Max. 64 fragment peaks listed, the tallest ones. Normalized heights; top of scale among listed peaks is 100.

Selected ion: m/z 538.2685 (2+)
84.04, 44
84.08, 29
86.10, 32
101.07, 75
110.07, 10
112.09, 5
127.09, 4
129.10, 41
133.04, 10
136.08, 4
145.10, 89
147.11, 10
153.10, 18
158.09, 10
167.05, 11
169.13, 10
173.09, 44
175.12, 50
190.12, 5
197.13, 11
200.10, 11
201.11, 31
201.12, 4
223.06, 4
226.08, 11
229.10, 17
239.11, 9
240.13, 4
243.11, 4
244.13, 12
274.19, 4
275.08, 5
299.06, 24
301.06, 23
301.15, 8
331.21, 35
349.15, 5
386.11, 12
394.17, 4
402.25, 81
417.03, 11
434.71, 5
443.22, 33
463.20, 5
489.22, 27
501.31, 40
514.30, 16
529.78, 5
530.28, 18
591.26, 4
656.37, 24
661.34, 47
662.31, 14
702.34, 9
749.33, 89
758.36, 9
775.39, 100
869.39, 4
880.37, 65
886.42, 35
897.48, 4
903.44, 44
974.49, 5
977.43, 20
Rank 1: TAQNC(cam)VAGVR
Posterior probability: 99%
Could also be: none
Mods: carbamidomethylation on C5; Precursor error: -1.5 ppm; Cleavages seen: 9 of 9; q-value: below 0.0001; Species: Mytilus edulis; Precursor neutral mass: 1074.522 Da; Stretches of unproven order: none
Explained peaks: 775.39 = y7, 145.10 = a2, 402.25 = y4, 101.07 = immonium Q, 175.12 = y1, 661.34 = y6, 173.09 = b2, 84.04 = immonium Q-NH3, 903.44 = y8, 501.31 = y5, 886.42 = y8-NH3, 331.21 = y3, 200.10 = int AQ, 158.09 = y1-NH3, 133.04 = immonium C(cam), 758.36 = y7-NH3, 301.15 = b3, 275.08 = int NC(cam), 112.09 = immonium R-NH3, 974.49 = y9, 243.11 = int QN, 274.19 = y2

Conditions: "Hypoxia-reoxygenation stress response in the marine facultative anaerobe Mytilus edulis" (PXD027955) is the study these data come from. The sample derives from Mytilus edulis. Digestive gland mitochondria; Pro-Q Diamond phosphoprotein enrichment; short SDS-PAGE, in-gel reduction, alkylation, trypsin digestion, StageTip cleanup; nano-LC reversed phase ESI-MS/MS on Q Exactive Plus, label-free. Sample details: material: digestive gland mitochondria; extract: phosphoprotein enrichment; treatment: normoxic control. Proteolytic enzyme: trypsin.